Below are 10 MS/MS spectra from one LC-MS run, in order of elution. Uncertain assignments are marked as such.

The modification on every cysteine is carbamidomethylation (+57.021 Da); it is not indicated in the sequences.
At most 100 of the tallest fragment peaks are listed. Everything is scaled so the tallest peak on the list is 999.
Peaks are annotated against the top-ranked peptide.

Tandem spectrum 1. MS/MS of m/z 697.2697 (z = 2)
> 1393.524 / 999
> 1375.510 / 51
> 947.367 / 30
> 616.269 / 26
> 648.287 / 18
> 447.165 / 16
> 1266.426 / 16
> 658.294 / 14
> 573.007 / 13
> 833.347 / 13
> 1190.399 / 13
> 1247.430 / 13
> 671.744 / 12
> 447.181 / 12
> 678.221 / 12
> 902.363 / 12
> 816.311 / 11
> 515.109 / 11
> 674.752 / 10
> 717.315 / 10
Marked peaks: 447.165 y3, 616.269 b5, 648.287 precursor-H3PO4^2, 717.315 b6, 947.367 b8, 1190.399 b9, 1247.430 b10, 1393.524 precursor
Peptide candidates:
  RSNEETDDY(ph)GK (0.90)
PTMs: phosphorylation on Y9; Error: +3.9 ppm; Taxon: Homo sapiens; Stretches of unproven order: R1-E5

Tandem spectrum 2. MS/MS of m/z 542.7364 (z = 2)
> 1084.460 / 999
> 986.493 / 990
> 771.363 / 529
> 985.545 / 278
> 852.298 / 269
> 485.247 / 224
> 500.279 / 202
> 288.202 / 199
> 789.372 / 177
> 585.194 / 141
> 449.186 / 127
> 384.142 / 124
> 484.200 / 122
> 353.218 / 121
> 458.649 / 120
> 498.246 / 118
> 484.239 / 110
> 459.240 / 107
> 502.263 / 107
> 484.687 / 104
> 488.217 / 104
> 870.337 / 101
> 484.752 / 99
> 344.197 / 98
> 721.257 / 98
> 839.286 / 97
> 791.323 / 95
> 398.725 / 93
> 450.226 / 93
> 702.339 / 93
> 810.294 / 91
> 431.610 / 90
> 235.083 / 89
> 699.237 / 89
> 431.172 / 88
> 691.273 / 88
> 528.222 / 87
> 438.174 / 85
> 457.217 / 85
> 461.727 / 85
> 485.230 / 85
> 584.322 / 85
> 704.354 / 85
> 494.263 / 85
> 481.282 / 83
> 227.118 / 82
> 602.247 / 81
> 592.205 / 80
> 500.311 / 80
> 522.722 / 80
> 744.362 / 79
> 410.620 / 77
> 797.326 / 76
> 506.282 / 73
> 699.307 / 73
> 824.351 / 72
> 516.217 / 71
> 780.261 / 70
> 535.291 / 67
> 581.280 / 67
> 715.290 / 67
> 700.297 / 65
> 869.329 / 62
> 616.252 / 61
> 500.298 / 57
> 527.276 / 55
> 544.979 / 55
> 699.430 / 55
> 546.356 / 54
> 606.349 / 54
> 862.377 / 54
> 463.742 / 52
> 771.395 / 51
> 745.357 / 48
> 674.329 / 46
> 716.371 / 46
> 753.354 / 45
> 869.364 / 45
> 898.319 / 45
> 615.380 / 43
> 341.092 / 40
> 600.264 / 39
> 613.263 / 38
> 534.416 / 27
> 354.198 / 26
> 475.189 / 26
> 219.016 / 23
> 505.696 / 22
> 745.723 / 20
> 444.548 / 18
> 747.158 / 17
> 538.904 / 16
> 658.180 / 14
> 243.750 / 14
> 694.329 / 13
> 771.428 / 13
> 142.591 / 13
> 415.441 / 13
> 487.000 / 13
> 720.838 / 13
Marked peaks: 288.202 y2, 450.226 y8-H2O^2, 459.240 y8^2, 500.279 y4, 585.194 b5, 702.339 y6, 771.363 y7-H2O, 789.372 y7, 1084.460 precursor
Peptide candidates:
  S(ph)KSSDPDLR (0.90)
  SKS(ph)SDPDLR (0.05)
PTMs: phosphorylation on S1; Error: -1.4 ppm; Taxon: Homo sapiens; Stretches of unproven order: S4-D5, P6-D7, L8-R9

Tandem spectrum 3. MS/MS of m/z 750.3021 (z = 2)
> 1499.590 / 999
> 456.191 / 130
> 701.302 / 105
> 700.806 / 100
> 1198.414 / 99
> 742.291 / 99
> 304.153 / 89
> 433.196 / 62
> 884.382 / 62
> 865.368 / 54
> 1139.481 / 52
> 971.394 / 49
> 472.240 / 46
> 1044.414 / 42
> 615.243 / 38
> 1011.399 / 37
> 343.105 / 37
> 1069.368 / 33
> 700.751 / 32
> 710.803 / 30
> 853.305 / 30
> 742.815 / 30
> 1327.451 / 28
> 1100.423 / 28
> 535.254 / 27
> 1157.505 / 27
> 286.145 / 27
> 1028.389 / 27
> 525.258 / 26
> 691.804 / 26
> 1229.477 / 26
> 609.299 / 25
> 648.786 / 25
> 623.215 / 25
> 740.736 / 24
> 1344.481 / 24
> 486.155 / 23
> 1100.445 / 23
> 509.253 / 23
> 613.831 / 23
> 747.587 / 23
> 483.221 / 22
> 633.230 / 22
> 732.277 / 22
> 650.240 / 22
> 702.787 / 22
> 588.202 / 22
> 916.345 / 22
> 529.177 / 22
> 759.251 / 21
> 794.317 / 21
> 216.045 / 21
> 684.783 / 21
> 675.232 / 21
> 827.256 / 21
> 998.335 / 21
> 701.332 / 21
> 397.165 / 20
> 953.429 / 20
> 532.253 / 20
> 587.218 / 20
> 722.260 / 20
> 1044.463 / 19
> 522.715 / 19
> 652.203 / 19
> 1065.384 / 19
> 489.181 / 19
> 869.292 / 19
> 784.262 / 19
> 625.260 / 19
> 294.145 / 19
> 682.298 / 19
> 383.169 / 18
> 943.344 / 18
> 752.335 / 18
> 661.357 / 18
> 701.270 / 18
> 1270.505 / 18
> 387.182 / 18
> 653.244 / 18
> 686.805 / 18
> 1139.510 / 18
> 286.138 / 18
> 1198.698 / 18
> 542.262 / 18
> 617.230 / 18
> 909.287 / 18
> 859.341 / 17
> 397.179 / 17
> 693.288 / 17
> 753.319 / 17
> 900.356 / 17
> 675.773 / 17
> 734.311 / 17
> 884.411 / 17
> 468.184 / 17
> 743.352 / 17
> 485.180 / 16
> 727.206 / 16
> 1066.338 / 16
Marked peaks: 343.105 b2, 456.191 b3, 509.253 y4-H2O, 522.715 y8^2, 625.260 y5-NH3, 701.302 precursor-H3PO4^2, 752.335 y6-H2O, 753.319 y6-NH3, 884.382 y7, 1044.414 y8, 1139.481 y9-H2O, 1157.505 y9, 1198.414 b9-H2O
Peptide candidates:
  VY(ph)LCNQDENHK (0.90)
PTMs: phosphorylation on Y2; Error: -1.0 ppm; Taxon: Homo sapiens; Stretches of unproven order: V1-Y2, N5-K11

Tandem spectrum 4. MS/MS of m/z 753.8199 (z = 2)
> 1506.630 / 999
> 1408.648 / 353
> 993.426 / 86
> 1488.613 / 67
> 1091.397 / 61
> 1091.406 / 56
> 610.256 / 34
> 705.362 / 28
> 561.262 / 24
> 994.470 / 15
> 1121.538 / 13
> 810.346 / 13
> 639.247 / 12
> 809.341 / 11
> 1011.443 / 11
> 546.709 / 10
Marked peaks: 561.262 y10-H3PO4^2, 610.256 y10^2, 809.341 y7-H3PO4, 993.426 y9-H3PO4, 1091.406 y9, 1121.538 y10-H3PO4, 1506.630 precursor
Peptide candidates:
  WTKPSSFSDS(ph)ER (0.30)
  WTKPSSFS(ph)DSER (0.30)
  WTKPSS(ph)FSDSER (0.25)
  WTKPS(ph)SFSDSER (0.10)
Taxon: Homo sapiens

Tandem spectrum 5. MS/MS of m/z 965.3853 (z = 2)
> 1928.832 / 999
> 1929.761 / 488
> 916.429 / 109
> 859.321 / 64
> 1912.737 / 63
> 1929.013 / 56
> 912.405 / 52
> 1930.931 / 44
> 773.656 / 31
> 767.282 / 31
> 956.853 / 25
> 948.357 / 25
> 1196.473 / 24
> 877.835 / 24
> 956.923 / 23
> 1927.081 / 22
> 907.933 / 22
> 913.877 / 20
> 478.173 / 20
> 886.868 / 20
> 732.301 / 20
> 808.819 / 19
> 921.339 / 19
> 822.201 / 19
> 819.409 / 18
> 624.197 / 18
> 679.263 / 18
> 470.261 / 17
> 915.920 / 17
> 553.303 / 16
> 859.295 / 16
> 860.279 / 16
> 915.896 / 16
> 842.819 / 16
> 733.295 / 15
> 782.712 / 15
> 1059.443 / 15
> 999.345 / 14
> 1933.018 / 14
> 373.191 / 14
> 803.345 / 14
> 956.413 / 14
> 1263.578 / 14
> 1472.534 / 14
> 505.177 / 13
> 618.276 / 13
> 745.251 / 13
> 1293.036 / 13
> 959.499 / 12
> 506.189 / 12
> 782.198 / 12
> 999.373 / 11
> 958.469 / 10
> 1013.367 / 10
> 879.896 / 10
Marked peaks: 373.191 b3, 505.177 y3, 618.276 y4, 732.301 y5, 803.345 y6, 819.409 y7-H3PO4, 859.295 y13^2, 956.853 precursor-NH3^2, 1013.367 b8
Peptide candidates:
  VICSDCYDNANIYS(ph)R (0.85)
  VICSDCYDNANIY(ph)SR (0.05)
PTMs: phosphorylation on S14; Error: +6.5 ppm; Taxon: Homo sapiens; Stretches of unproven order: V1-I2, S4-D8, Y13-R15

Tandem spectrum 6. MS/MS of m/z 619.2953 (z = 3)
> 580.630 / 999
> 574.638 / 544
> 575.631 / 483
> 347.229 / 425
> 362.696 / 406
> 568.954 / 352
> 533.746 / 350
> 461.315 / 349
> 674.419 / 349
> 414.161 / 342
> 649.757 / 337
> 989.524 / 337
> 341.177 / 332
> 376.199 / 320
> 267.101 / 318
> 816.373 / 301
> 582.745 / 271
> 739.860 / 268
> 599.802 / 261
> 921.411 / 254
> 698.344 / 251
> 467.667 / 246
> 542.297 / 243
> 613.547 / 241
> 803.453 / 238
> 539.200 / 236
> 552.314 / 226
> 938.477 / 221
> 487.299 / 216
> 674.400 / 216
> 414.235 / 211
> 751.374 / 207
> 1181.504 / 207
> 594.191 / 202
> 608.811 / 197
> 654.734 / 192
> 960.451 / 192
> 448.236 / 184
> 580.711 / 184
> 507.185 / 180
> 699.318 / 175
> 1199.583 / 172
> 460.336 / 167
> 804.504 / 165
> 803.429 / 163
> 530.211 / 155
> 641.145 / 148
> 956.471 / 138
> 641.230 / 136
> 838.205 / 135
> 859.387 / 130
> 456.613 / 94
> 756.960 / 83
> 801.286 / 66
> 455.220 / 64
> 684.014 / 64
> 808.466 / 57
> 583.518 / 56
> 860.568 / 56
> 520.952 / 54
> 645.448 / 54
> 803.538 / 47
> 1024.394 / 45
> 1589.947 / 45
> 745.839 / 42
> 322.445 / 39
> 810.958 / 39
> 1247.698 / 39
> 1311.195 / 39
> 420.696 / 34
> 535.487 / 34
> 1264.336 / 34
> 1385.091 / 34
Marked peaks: 347.229 y3, 414.235 b4, 542.297 b5, 608.811 y12-H3PO4^2, 674.400 y6, 698.344 b7-H3PO4, 803.453 y7, 989.524 y9
Peptide candidates:
  KVDAQSS(ph)AGEEDVLLSK (0.55)
  KVDAQS(ph)SAGEEDVLLSK (0.30)
Taxon: Homo sapiens

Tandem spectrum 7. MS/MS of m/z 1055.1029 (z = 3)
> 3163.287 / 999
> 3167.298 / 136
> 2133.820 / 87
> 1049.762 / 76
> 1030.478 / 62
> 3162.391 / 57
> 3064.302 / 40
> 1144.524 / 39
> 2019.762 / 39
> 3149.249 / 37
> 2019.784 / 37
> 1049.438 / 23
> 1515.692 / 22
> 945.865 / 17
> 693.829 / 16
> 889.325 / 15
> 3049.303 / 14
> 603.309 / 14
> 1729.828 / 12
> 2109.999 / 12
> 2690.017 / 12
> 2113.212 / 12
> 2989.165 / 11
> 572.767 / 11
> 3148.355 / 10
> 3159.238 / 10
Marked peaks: 572.767 y10^2, 603.309 y5, 693.829 y12^2, 889.325 b15^2, 945.865 b16^2, 1030.478 y9, 1049.438 precursor-NH3^3, 1144.524 y10, 1515.692 y13, 1729.828 y15, 2019.762 b17, 2133.820 b18, 2690.017 b23, 2989.165 b26, 3163.287 precursor
Peptide candidates:
  DNDDDQSDKGTY(ph)TIELENPNSEEVEAR (0.80)

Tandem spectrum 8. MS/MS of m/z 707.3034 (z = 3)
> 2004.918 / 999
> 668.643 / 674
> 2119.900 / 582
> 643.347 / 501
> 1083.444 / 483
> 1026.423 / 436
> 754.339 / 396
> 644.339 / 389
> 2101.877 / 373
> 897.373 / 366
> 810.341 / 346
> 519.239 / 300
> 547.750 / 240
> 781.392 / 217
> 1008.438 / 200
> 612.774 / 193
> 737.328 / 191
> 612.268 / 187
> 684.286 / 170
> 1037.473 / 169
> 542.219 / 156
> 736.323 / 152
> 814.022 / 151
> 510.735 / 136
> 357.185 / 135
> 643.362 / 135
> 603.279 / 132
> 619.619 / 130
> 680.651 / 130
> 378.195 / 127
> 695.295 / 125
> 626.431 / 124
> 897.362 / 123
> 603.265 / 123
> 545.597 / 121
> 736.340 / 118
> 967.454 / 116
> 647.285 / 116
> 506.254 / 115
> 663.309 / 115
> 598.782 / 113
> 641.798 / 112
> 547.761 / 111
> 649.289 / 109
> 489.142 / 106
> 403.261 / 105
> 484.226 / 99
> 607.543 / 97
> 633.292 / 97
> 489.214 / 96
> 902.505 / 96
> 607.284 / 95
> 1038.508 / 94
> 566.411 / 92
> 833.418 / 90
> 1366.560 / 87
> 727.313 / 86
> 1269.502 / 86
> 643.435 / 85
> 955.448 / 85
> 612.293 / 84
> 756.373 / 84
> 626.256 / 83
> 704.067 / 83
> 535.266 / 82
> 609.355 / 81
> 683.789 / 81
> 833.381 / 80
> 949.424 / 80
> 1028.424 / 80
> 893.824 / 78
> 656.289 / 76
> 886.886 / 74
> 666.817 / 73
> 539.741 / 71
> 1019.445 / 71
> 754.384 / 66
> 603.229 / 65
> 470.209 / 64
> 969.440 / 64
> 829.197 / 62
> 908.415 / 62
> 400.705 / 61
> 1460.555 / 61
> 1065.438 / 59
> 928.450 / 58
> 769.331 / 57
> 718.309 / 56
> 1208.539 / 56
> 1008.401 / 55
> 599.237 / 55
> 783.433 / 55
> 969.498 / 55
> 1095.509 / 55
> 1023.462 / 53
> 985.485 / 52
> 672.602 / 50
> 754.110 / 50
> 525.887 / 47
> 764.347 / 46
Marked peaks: 519.239 b9^2, 542.219 y9^2, 547.750 b10^2, 603.265 b11-H2O^2, 612.268 b11^2, 612.774 b11^2 iso1, 626.256 y10-H2O^2, 643.347 y5, 649.289 b6-H2O, 683.789 y11^2, 718.309 y12-H2O^2, 727.313 y12^2, 736.323 b7-H2O, 754.339 b7, 810.341 y6, 833.381 b8-H2O, 886.886 y15-H2O^2, 897.373 y7, 928.450 y8-H3PO4, 1008.401 y8-H2O, 1019.445 b9-H2O, 1026.423 y8, 1037.473 b9, 1065.438 y9-H2O, 1083.444 y9, 1269.502 y10, 1366.560 y11, 2119.900 precursor
Peptide candidates:
  EAEHLSSPWGESS(ph)PEELR (0.90)
PTMs: phosphorylation on S13; Error: -0.6 ppm; Taxon: Homo sapiens; Stretches of unproven order: E1-S6, P14-R18

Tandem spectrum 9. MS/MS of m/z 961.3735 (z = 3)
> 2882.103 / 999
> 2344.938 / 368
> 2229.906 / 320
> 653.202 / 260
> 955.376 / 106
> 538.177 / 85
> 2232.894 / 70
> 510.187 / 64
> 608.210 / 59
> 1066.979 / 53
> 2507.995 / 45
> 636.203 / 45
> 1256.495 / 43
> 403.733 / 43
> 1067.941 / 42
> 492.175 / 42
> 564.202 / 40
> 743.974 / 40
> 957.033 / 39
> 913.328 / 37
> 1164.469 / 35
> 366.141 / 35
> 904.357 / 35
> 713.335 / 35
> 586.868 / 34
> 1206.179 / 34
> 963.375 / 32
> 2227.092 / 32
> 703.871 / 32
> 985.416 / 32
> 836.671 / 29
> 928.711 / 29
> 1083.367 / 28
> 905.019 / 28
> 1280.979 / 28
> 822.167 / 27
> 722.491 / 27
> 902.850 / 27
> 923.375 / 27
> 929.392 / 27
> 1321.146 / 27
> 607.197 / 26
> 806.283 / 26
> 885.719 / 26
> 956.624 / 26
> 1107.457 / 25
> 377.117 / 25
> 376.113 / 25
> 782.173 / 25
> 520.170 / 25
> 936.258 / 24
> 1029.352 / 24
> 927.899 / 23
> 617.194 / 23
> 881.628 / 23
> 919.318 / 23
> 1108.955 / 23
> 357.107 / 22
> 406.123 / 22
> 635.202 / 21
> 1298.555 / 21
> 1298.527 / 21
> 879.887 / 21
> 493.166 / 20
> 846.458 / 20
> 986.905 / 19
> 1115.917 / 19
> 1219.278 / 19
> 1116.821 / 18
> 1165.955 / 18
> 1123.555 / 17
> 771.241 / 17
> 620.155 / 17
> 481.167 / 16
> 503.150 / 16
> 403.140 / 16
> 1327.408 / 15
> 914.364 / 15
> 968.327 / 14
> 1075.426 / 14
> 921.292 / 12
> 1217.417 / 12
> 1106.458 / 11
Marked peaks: 357.107 b4-H2O, 403.733 y7^2, 510.187 a5, 520.170 b5-H2O, 538.177 b5, 635.202 b6-H2O, 653.202 b6, 713.335 y12^2, 928.711 precursor-H3PO4^3, 955.376 precursor-H2O^3, 1106.458 y18-H2O^2, 1164.469 y19-NH3^2, 2229.906 y18, 2344.938 y19, 2507.995 y20, 2882.103 precursor
Peptide candidates:
  DGDSYDPY(ph)DFSDTEEEMPQVHTPK (0.35)
  DGDSYDPYDFS(ph)DTEEEMPQVHTPK (0.20)

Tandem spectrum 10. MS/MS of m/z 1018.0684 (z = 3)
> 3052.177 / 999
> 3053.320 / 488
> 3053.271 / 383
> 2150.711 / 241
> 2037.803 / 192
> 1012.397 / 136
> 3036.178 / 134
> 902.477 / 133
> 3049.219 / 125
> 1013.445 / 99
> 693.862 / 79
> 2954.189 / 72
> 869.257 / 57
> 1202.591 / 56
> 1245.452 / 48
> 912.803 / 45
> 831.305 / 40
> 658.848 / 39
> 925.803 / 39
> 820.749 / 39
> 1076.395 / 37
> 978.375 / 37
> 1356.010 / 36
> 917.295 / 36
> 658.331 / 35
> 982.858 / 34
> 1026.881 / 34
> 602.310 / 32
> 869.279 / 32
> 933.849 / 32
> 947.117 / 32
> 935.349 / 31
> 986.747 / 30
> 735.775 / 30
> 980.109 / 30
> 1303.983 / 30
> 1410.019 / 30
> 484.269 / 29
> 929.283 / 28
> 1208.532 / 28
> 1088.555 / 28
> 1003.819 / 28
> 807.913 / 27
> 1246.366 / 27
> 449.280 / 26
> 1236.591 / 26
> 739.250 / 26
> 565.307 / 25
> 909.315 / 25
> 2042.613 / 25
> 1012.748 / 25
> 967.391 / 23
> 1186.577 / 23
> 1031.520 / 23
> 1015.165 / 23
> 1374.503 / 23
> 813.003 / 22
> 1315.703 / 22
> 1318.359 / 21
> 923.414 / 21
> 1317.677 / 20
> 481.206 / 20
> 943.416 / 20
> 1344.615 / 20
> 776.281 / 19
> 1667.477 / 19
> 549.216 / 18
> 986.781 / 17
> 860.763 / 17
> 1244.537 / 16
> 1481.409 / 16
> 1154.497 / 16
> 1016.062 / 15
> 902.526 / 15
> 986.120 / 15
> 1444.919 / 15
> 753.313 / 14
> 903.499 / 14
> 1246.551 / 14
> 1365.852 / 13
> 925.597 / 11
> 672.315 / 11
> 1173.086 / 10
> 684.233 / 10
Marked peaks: 658.331 y12^2, 693.862 y13^2, 776.281 b7-H2O, 869.257 b15^2, 902.477 y8, 909.315 b8, 925.803 b16^2, 933.849 b17-H3PO4^2, 1012.397 precursor-NH3^3, 1026.881 b19-H3PO4^2, 1031.520 y9, 1088.555 y10, 1202.591 y11, 1245.452 b22^2, 1410.019 b25^2, 2150.711 b19, 3052.177 precursor
Peptide candidates:
  LHGGFDS(ph)DCS(ph)EDGEALNGEPELDLTSK (0.90)
PTMs: phosphorylation on S7 and phosphorylation on S10; Error: +3.4 ppm; Taxon: Homo sapiens; Stretches of unproven order: L1-D8, C9-E14, P20-L22, D23-T25, S26-K27

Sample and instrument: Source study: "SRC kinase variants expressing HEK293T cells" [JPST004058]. Sample: Homo sapiens. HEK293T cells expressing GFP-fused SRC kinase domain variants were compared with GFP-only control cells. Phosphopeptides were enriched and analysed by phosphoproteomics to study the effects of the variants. Sample conditions: strain: HEK293T; material: cell lysate; extract: TiO2 phosphopeptide enrichment. Digested with trypsin.